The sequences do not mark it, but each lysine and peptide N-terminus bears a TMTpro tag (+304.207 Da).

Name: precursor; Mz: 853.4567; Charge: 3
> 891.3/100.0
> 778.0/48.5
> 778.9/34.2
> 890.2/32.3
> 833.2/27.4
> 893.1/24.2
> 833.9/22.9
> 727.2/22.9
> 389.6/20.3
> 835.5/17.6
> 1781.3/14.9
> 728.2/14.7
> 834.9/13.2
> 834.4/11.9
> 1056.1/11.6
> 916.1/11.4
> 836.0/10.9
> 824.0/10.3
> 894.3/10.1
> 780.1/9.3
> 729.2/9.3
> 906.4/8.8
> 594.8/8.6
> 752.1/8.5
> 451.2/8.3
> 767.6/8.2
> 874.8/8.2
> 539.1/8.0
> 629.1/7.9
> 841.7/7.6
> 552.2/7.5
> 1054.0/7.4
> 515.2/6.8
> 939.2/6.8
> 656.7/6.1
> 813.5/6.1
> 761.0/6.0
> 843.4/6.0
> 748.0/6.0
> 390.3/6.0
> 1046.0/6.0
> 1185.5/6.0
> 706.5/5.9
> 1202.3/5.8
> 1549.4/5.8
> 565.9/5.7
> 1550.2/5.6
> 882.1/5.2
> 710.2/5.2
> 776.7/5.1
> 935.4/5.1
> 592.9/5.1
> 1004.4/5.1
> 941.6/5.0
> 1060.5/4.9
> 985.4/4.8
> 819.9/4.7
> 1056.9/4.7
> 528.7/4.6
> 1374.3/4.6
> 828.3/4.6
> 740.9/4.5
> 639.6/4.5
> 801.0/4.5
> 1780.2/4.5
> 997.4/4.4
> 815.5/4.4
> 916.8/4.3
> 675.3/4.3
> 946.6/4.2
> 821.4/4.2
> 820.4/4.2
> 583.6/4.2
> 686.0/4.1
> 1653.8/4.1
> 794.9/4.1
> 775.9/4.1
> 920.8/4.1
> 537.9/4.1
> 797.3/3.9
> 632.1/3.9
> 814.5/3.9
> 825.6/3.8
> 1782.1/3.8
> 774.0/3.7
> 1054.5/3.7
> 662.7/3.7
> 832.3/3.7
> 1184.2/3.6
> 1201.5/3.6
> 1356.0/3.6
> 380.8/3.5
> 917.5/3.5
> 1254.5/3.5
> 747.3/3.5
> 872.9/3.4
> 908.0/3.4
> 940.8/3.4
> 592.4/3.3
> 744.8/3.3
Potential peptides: {"PIIVYPNSGEQYDPETK": 0.99}
Modified residues: only the fixed ones | Calculated mass: 2557.3561 Da | Mass error: -3.1 ppm | Share of listed intensity explained: 43% | Bonds covered: 11 of 16 | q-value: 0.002 | Observed mass: 2557.348 Da | Residues whose order the peaks leave open: P1-I2, I3-V4, P6-S8, G9-E10
What each peak is:
ion	m/z
y4++	389.6
y1+	451.2
b2+	515.2
y2+	552.2
b8++	594.8
b4+	727.2
b11++	752.1
y4+	778.0
b12-H2O++	824.0
b12++	833.2
b5+	890.2
b13++	891.3
y5+	893.1
y5+ iso1	894.3
y13++	916.1
b14++	939.2
y6+	1056.1
y6+ iso1	1056.9
y7+	1184.2

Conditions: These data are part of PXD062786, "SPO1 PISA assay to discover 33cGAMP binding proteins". Derived from Bacillus phage SPO1. Conditions of this sample: material: phage-infected cell lysate; extract: soluble protein after heat treatment (PISA); multiplexed conditions: buffer control, 3′3′-cGAMP 200 µM, 3′3′-cGG 200 µM; heat gradient 48–58 °C. Enzyme used for proteolysis: trypsin. Measured on Orbitrap Eclipse (CID). Expect fragment mass errors of up to 0.5 m/z.